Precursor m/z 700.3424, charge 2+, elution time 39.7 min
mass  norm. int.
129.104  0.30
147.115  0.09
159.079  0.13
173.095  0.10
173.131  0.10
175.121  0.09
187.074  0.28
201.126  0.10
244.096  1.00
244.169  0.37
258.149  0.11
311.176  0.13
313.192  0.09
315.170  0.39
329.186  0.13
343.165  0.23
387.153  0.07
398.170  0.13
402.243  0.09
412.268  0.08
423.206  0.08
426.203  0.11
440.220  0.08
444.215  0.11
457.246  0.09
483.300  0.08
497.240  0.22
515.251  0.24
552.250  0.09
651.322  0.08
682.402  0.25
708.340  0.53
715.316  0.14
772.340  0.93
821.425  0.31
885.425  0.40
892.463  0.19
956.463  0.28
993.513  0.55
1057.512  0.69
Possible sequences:
* DAGVTAIGYETM[+15.9949]R (confidence 99%)
Modifications: oxidation on M12 | Share of listed intensity explained: 81% | Bond coverage: 10 of 12 | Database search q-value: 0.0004 | Source protein: Alanine dehydrogenase (ald, A0AAW9JKQ8) | Observed mass: 1398.670 Da
Peak labels:
b3	244.096
y6	772.340
y9	1057.512
y9-CH4SO	993.513
y6-CH4SO	708.340
y7	885.425
a4	315.170
y7-CH4SO	821.425
b2	187.074
y8	956.463
b6	515.251
b4	343.165
b6-H2O	497.240
y8-CH4SO	892.463
y5	715.316
internal AGVT	329.186
a2	159.079
b5	444.215
internal GVT	258.149
b5-H2O	426.203
internal VT	201.126
internal VT-CO	173.131
internal TA	173.095
y4	552.250
y1	175.121
y3	423.206
y5-CH4SO	651.322

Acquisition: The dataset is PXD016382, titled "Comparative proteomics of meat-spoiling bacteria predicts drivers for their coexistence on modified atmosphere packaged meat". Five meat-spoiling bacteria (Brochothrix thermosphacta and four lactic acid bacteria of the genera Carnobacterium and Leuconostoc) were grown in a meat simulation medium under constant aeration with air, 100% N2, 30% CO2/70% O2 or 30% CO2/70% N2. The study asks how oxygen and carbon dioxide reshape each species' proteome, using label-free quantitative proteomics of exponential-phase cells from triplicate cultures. The protease used was trypsin. Precursors were fragmented using HCD; instrument: Q Exactive HF-X.